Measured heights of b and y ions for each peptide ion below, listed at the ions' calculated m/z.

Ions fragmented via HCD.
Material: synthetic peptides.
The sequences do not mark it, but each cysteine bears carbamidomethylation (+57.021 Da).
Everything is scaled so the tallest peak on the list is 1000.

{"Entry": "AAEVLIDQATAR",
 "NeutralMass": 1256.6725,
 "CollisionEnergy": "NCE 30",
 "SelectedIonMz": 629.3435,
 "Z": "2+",
 "data": {"143.081": [310, "b2"],"175.119": [40, "y1"],"246.156": [50, "y2"],"272.124": [710, "b3"],"347.204": [70, "y3"],"371.193": [410, "b4"],"418.241": [100, "y4"],"444.251": [20, "y8^2"],"484.277": [240, "b5"],"493.785": [20, "y9^2"],"546.299": [240, "y5"],"597.361": [30, "b6"],"661.326": [720, "y6"],"774.410": [970, "y7"],"887.495": [1000, "y8"],"986.563": [260, "y9"],"1115.605": [60, "y10"]}}

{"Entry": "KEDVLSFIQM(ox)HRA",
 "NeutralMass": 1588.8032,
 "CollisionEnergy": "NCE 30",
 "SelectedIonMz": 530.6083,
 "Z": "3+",
 "data": {"192.111": [40, "y3^2"],"246.156": [160, "y2"],"258.145": [80, "b2"],"265.629": [30, "y4^2"],"329.658": [120, "y5^2"],"336.682": [60, "b6^2"],"373.172": [90, "b3"],"383.215": [340, "y3"],"386.200": [260, "y6^2"],"459.734": [130, "y7^2"],"466.758": [30, "b8^2"],"472.240": [130, "b4"],"503.250": [250, "y8^2"],"585.324": [180, "b5"],"604.305": [30, "b10^2"],"609.327": [200, "y10^2"],"658.309": [1000, "y5"],"666.840": [370, "y11^2"],"672.356": [390, "b6"],"672.834": [40, "b11^2"],"731.361": [460, "y12^2"],"750.885": [60, "b12^2"],"771.393": [260, "y6"],"819.425": [710, "b7"],"918.461": [130, "y7"],"932.509": [150, "b8"],"1005.493": [170, "y8"],"1118.578": [50, "y9"]}}

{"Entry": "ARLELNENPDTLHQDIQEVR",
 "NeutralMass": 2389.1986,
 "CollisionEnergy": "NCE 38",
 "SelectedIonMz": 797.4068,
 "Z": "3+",
 "data": {"175.119": [350, "y1"],"228.146": [80, "b2"],"274.187": [630, "y2"],"341.230": [20, "b3"],"349.203": [10, "b6^2"],"403.230": [70, "y3"],"413.725": [40, "b7^2"],"470.272": [220, "b4"],"512.762": [360, "y8^2"],"519.272": [10, "b9^2"],"531.289": [150, "y4"],"569.304": [10, "y9^2"],"576.786": [10, "b10^2"],"583.356": [140, "b5"],"619.828": [50, "y10^2"],"627.310": [50, "b11^2"],"644.373": [640, "y5"],"697.399": [290, "b6"],"725.868": [130, "y12^2"],"752.381": [20, "b13^2"],"759.400": [570, "y6"],"782.889": [10, "y13^2"],"816.410": [20, "b14^2"],"826.442": [480, "b7"],"873.924": [150, "b15^2"],"887.458": [1000, "y7"],"930.466": [20, "b16^2"],"940.485": [760, "b8"],"1024.517": [770, "y8"],"1037.537": [20, "b9"],"1137.601": [150, "y9"],"1152.564": [450, "b10"],"1238.649": [120, "y10"],"1253.612": [170, "b11"],"1353.676": [50, "y11"],"1366.696": [180, "b12"],"1450.729": [70, "y12"]}}